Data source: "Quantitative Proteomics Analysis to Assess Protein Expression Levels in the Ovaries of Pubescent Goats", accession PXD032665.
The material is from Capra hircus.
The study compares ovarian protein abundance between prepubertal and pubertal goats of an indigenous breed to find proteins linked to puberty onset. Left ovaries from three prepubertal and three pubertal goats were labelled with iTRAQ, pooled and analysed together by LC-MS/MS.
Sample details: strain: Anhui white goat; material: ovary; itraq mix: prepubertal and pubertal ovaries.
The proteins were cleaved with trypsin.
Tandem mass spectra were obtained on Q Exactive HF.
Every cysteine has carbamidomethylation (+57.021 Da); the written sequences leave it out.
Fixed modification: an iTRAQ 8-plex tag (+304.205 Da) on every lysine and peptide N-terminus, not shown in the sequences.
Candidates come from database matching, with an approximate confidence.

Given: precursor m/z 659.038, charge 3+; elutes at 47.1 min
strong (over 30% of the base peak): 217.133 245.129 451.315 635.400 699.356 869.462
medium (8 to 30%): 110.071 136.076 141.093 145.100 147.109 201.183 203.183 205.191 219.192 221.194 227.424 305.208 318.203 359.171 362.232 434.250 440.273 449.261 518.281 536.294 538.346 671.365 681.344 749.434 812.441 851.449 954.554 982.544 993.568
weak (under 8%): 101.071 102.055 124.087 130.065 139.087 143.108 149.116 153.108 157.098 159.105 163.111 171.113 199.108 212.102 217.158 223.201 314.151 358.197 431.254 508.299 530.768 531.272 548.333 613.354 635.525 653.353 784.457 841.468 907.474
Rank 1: GSSYLGIPFNPSK
Reliability: very strong
Modified residues: only the fixed ones
Formula: C77[13C]14H143N21[15N]2O25
Theoretical neutral mass: 1974.1036 Da
Cleavages seen: 11 of 12
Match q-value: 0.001
Order not fixed by the main ion series: P8-F9
Peak assignments:
  136.076 Imm-Y
  171.113 LG internal
  212.102 NP internal
  217.133 PF-CO internal
  245.129 PF internal
  305.208 cleaved tag
  318.203 y3^2
  359.171 PFN internal
  362.232 b1
  431.254 b2-H2O
  449.261 b2
  451.315 y1
  508.299 a3
  518.281 b3-H2O
  536.294 b3
  538.346 y2
  635.400 y3
  671.365 a4
  681.344 b4-H2O
  699.356 b4
  749.434 y4
  812.441 b5
  841.468 a6
  851.449 b6-H2O
  869.462 b6
  954.554 a7
  982.544 b7
  993.568 y6